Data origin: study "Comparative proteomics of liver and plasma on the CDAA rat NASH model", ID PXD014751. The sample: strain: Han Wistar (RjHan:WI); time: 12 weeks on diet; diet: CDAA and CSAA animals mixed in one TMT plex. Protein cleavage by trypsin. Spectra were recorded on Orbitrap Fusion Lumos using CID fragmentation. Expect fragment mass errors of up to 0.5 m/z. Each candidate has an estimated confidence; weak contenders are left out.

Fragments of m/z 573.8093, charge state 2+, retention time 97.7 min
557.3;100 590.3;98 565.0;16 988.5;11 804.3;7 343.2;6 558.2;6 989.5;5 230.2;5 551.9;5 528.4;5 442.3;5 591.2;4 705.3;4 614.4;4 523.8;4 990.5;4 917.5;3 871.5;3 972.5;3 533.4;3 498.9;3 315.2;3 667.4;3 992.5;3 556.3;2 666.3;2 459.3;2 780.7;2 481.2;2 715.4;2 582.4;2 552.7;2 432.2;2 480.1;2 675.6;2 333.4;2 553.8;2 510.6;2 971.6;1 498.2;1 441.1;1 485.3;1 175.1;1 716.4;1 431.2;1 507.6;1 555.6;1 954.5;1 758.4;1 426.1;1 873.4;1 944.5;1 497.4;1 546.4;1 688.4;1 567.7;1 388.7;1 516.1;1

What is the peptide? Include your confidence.
[TMT6plex]-LVDGPC[Carbamidomethyl]TR
Estimated confidence: 0.99

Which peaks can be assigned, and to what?
* 590.3 = y5
* 705.3 = y6
* 804.3 = y7
* 343.2 = b1
* 442.3 = b2
* 557.3 = b3
* 614.4 = b4
* 871.5 = b6
* 972.5 = b7
* 315.2 = a1
* 565.0 = prec-H2O(2+)
* 558.2 = b3 13C
* 591.2 = y5 13C

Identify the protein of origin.
Large ribosomal subunit protein eL14 (Rpl14, Q63507), residues 37 to 44; it is shared, with other genes numbering 3.